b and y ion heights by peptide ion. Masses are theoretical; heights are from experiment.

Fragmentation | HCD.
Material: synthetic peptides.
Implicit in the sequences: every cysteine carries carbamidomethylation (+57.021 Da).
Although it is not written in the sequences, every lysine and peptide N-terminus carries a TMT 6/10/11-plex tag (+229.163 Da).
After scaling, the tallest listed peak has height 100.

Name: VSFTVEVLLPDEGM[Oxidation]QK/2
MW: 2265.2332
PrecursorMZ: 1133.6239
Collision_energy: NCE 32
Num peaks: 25
329.239 18 b1
376.276 10 y1
416.271 9 b2
504.334 7 y2
563.339 13 b3
651.370 2 y3
664.387 23 b4
708.391 6 y4
763.455 28 b5
837.434 19 y5
892.498 53 b6
952.461 3 y6
991.566 69 b7
1049.513 97 y7
1104.650 100 b8
1162.598 28 y8
1217.734 95 b9
1275.682 26 y9
1374.750 11 y10
1429.814 12 b11
1503.793 13 y11
1558.857 3 b12
1602.861 5 y12
1703.909 4 y13
1938.009 3 y15

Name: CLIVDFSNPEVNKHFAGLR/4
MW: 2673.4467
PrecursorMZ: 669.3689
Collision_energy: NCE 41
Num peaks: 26
175.119 22 y1
288.203 2 y2
345.224 8 y3
390.201 59 b1
416.262 16 y4
424.258 2 y9+++
499.623 9 y11+++
503.285 100 b2
529.327 6 y7++
563.330 18 y5
586.349 19 y8++
616.369 94 b3
635.883 33 y9++
700.389 28 y6
715.437 25 b4
748.930 67 y11++
805.952 8 y12++
830.464 82 b5
849.468 6 y13++
923.002 2 y14++
977.533 6 b6
980.516 2 y15++
1064.565 4 b7
1171.690 4 y8
1178.608 2 b8
1270.758 2 y9

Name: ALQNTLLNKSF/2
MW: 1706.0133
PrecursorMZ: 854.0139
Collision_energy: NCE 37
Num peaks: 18
301.207 100 b1
414.291 62 b2
542.350 41 b3
610.376 23 y3
656.393 24 b4
724.419 40 y4
727.958 26 b9++
757.441 36 b5
771.474 18 b10++
837.503 29 y5
870.525 32 b6
950.587 14 y6
983.609 19 b7
1051.635 10 y7
1097.652 10 b8
1165.678 14 y8
1293.736 9 y9
1406.820 6 y10

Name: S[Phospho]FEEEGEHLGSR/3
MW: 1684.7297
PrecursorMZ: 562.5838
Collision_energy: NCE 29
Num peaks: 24
175.119 21 y1
262.151 5 y2
285.161 100 y5++
319.172 92 y3
349.683 8 y6++
378.193 64 y7++
397.169 12 b1
432.257 96 y4
442.715 34 y8++
507.236 15 y9++
544.237 5 b2
569.315 63 y5
627.747 53 b8++
645.291 6 y11++
673.280 29 b3
684.290 10 b9++
698.358 11 y6
755.379 34 y7
802.322 35 b4
884.422 13 y8
931.365 16 b5
988.386 12 b6
1013.465 4 y9
1117.429 24 b7

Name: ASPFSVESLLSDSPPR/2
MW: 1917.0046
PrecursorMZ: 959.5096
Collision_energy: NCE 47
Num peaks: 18
175.119 35 y1
272.172 16 y2
301.207 59 b1
369.224 30 y3
388.239 40 b2
456.257 100 y4
485.292 2 b3
571.283 2 y5
632.361 13 b4
658.315 2 y6
719.393 18 b5
771.400 2 y7
818.461 6 b6
947.504 7 b7
971.516 3 y9
1034.536 5 b8
1147.620 1 b9
1286.659 1 y12

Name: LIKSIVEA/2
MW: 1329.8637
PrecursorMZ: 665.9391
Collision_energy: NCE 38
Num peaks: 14
219.098 2 y2
318.166 2 y3
343.254 34 b1
450.818 59 b4++
456.338 16 b2
507.360 100 b5++
556.894 69 b6++
621.415 51 b7++
813.596 1 b3
875.540 6 y6
900.628 3 b4
988.624 7 y7
1013.712 2 b5
1112.781 1 b6

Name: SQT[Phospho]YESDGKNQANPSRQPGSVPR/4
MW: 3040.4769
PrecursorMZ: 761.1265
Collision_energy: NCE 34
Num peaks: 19
175.119 9 y1
272.172 7 y2
306.677 3 y6++
317.202 5 b1
445.261 6 b2
540.799 5 y10++
612.346 21 y6
633.339 2 y12++
641.355 100 y16+++
679.698 2 y17+++
697.368 6 y13++
708.708 21 y18+++
740.405 13 y7
751.723 4 y19+++
754.390 8 y14++
806.077 38 y20+++
956.462 4 b22+++
981.454 4 b13++
1120.440 7 b7

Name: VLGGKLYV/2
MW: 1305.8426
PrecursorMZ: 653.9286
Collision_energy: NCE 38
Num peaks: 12
281.150 3 y2
329.239 100 b1
442.323 40 b2
457.315 35 b5++
499.344 13 b3
513.857 47 b6++
556.366 7 b4
595.389 41 b7++
751.492 6 y4
808.513 9 y5
865.534 35 y6
978.619 51 y7

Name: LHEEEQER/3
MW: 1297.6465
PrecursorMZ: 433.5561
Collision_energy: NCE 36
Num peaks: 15
175.119 42 y1
240.660 49 b2++
304.162 14 y2
305.182 25 b3++
343.254 100 b1
369.703 16 b4++
432.220 26 y3
434.224 7 b5++
478.707 3 y7++
480.313 64 b2
561.263 33 y4
609.356 7 b3
690.305 33 y5
738.398 4 b4
819.348 22 y6

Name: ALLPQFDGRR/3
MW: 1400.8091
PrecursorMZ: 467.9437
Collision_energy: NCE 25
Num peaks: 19
175.119 17 y1
194.624 100 y3++
252.138 3 y4++
301.207 6 b1
325.672 6 y5++
388.242 5 y3
414.291 31 b2
438.228 20 y7++
494.770 2 y8++
503.268 7 y4
527.375 86 b3
551.312 4 y9++
614.356 16 b9++
650.337 5 y5
752.487 12 b5
778.395 1 y6
875.448 2 y7
899.555 1 b6
1014.582 31 b7

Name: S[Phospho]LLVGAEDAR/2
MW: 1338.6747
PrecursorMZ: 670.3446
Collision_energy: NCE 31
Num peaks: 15
175.119 24 y1
246.156 100 y2
361.183 6 y3
397.169 10 b1
510.253 2 b2
561.263 2 y5
618.284 8 y6
623.337 7 b3
717.353 7 y7
722.405 6 b4
779.427 1 b5
830.437 6 y8
943.521 7 y9
1094.533 4 b8
1165.570 2 b9

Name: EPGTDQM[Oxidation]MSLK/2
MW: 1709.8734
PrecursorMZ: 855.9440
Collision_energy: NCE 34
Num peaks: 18
359.213 100 b1
376.276 27 y1
456.266 3 b2
489.360 10 y2
513.287 3 b3
576.392 17 y3
614.335 3 b4
676.841 29 y10++
707.432 13 y4
729.362 28 b5
854.468 2 y5
857.420 6 b6
982.526 7 y6
1004.456 2 b7
1097.553 2 y7
1222.528 1 b9
1335.612 2 b10
1352.675 15 y10

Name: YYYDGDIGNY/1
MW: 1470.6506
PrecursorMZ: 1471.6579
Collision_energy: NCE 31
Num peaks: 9
393.234 26 b1
556.297 26 b2
719.360 15 b3
834.387 65 b4
891.409 7 b5
1006.436 100 b6
1119.520 14 b7
1176.541 10 b8
1290.584 10 b9

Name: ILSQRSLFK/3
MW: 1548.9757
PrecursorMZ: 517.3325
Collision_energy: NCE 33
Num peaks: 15
262.176 7 y2++
343.254 24 b1
376.276 64 y1
414.269 52 b5++
456.338 32 b2
457.785 11 b6++
514.327 9 b7++
523.344 100 y2
543.370 12 b3
547.830 17 y7++
587.861 14 b8++
604.372 52 y8++
636.428 25 y3
671.429 19 b4
723.460 44 y4